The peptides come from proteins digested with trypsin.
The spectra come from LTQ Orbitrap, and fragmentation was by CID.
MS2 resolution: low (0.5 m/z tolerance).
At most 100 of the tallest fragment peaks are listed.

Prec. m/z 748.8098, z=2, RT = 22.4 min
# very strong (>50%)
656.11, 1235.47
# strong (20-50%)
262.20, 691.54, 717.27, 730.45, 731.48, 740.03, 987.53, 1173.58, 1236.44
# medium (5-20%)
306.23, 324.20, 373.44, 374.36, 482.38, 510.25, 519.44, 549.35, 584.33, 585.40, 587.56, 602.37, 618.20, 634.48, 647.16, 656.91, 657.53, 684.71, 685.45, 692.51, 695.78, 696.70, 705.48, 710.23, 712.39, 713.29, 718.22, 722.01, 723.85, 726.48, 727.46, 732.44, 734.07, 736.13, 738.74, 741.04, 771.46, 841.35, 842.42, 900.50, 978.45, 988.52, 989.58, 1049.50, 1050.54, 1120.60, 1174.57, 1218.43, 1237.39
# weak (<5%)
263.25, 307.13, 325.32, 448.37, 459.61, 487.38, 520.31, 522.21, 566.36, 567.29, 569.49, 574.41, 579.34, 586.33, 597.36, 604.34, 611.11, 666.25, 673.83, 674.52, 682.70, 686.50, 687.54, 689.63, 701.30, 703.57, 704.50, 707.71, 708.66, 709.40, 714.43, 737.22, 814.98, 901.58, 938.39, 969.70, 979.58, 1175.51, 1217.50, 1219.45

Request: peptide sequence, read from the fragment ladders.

The 2+ precursor ion, m/z 748.8098, has neutral mass 1495.605 Da.

y ions, from the C-terminus, starting at water plus a proton (19.018):
y2 262.20: +243.18 = a gap (could be D + K/Q, or E + N, or G + W, or R + S, in either order)
y 448.37: +186.17 = a gap (could be W, or A + D, or E + G, or S + V, in either order)
y 519.44: +71.07 = A
y 771.46: +252.02 = a gap (could be D + H, in either order)
y 900.50: +129.04 = E
y 987.53: +87.03 = S
y 1173.58: +186.05 = W
Spacing between the final y ion and MH+: 323.03 = a gap (could be C(+57.02) + Y, or H + W, in either order)

b series | from N-terminus | start H+ (1.007):
b 324.20: +323.19 = a gap (could be C(+57.02) + Y, or H + W, in either order)
b 510.25: +186.05 = W
b 597.36: +87.11 = S
b 726.48: +129.12 = E
b 841.35: +114.87 = D
b 978.45: +137.10 = H
b 1049.50: +71.05 = A
b 1120.60: +71.10 = A
b 1235.47: +114.87 = D
Step from the last b ion to MH+ less water: 243.13 = a gap (could be D + K/Q, or E + N, or G + W, or R + S, in either order)

So far the sequence reads (323.19 Da)WSEDHAAD(243.18 Da), with masses in place of the unread parts.

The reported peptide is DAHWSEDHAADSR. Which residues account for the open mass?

Gap 323.19 -> DAH (323.123)
Gap 243.18 -> SR (243.133)
Its calculated mass is 1495.608 Da, and the precursor gives 1495.605.

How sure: confident
Fragment matches: {"y11^2": 656.11, "b11": 1235.47, "y9": 987.53, "prec-18^2": 740.03, "y12^2": 691.54, "y2": 262.20, "b11 isotope": 1236.44, "y10": 1173.58, "y9 isotope": 988.52, "y10 isotope": 1174.57, "b3": 324.20, "b7": 841.35, "b6": 726.48, "y8": 900.50, "b10": 1120.60, "b9": 1049.50, "y10^2": 587.56, "b7 isotope": 842.42, "b4": 510.25, "a4": 482.38, "y5": 519.44, "y7": 771.46, "b9 isotope": 1050.54, "b6 isotope": 727.46, "b8": 978.45, "b3-18": 306.23, "b5-18": 579.34, "b5": 597.36, "b11-18": 1217.50, "y8 isotope": 901.58, "b8 isotope": 979.58, "y4": 448.37, "y5 isotope": 520.31}